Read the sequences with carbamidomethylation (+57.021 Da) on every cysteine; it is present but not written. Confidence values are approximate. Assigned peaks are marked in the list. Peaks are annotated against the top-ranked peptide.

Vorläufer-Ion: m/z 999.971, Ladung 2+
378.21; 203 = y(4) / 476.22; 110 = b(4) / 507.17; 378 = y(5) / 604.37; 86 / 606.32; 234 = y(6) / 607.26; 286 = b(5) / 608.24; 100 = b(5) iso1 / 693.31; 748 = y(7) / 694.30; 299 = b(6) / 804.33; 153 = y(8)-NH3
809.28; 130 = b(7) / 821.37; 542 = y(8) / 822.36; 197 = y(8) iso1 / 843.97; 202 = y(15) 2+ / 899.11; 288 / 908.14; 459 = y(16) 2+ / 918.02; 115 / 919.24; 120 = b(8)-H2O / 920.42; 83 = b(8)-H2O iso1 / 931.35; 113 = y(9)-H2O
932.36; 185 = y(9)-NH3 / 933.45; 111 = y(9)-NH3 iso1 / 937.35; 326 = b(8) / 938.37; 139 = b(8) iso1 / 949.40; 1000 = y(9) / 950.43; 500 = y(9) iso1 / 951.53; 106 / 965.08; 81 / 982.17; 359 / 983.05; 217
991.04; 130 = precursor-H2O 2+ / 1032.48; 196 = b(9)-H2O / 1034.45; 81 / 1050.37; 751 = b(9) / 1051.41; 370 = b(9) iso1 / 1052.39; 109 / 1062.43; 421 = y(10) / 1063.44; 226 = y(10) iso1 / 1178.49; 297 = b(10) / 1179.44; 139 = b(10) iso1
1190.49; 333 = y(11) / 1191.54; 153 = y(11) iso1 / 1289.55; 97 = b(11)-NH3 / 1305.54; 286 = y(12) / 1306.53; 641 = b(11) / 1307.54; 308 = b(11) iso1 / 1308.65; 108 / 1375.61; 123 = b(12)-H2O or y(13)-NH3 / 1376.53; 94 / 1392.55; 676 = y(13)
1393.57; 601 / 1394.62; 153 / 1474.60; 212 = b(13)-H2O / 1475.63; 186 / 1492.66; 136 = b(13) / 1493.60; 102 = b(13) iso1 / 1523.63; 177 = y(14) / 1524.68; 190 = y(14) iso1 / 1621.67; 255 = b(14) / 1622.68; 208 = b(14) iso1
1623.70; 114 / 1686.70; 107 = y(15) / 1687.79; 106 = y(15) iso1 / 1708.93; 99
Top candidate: ALQYMSDQIQQSVESSGK, 99%
Chemical formula: C83H135N23O32S; Backbone bonds with an ion: 13 of 17; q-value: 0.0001; Measured neutral mass: 1997.927 Da; Residues the ladder does not order: A1-L2, S15-K18

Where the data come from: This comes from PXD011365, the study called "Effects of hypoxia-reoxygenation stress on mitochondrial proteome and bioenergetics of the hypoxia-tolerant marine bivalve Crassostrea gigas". Species sampled: Magallana gigas. Conditions of this sample: material: gill mitochondria; extract: phosphoprotein-enriched mitochondrial proteins. Enzyme: trypsin. Fragmentation type: CID. Expect fragment mass errors of up to 0.5 m/z.